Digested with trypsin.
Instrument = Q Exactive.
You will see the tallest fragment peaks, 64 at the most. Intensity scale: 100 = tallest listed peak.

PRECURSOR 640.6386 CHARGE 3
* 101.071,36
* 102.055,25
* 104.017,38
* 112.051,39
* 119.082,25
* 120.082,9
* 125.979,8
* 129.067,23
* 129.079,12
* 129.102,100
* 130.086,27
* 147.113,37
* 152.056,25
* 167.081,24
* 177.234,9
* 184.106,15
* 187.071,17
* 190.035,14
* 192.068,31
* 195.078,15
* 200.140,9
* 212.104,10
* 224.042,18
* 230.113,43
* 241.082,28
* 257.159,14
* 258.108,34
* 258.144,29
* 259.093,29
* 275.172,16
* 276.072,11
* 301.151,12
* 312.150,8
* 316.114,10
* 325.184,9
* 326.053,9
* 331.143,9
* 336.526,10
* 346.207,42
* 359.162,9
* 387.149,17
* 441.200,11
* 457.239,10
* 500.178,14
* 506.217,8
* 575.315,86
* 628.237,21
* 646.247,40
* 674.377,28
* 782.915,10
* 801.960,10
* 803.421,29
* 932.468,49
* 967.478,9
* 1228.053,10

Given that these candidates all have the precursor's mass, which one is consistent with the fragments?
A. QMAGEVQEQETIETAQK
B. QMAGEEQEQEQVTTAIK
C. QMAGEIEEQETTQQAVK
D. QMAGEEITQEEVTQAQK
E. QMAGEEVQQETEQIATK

Choose D, QMAGEEITQEEVTQAQK. Totals of matched b and y ions: 4 for A, 3 for B, 3 for C, 9 for D and 3 for E.

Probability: 99%
Peak annotations:
101.071	a1
102.055	E immonium
129.102	y1-H2O
130.086	y1-NH3
147.113	y1
257.159	y2-H2O
258.108	int(AGE)
258.144	y2-NH3
275.172	y2
301.151	int(TQA)
316.114	int(GEE)
331.143	b3
346.207	y3
387.149	int(QEE)
457.239	y4-NH3
500.178	b5-NH3
575.315	y5
628.237	b6-H2O
646.247	b6
674.377	y6
803.421	y7
932.468	y8